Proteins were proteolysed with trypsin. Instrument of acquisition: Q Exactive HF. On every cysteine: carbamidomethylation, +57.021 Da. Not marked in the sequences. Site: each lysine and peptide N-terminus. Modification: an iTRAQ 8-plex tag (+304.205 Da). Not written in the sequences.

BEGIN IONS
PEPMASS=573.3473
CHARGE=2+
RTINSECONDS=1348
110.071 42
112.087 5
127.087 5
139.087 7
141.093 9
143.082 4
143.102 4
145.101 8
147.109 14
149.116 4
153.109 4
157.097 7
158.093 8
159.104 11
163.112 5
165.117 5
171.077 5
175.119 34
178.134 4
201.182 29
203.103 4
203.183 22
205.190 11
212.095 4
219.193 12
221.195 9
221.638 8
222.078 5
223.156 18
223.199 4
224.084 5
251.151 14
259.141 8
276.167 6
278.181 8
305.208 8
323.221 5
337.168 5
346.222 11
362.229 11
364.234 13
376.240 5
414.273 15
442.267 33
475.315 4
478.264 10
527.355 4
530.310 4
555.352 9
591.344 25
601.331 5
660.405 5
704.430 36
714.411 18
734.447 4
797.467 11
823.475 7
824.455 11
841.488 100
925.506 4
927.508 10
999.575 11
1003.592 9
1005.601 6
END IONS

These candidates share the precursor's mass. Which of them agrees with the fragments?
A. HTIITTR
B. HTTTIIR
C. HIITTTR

C = HIITTTR. Matching b and y ions: 4 for A, 3 for B and 7 for C.

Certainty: probable
Peak labels: 175.119 [y1 +R] | 276.167 [y2 +T] | 478.264 [y4 +TT] | 591.344 [y5 +I] | 704.430 [y6 +I] | 442.267 [b1 +H] | 555.352 [b2 +I] | 158.093 [y1-NH3] | 259.141 [y2-NH3] | 376.240 [b4-H2O²⁺] | 414.273 [a1] | 527.355 [a2] | 110.071 [imm. H] | 112.087 [imm. R-NH3]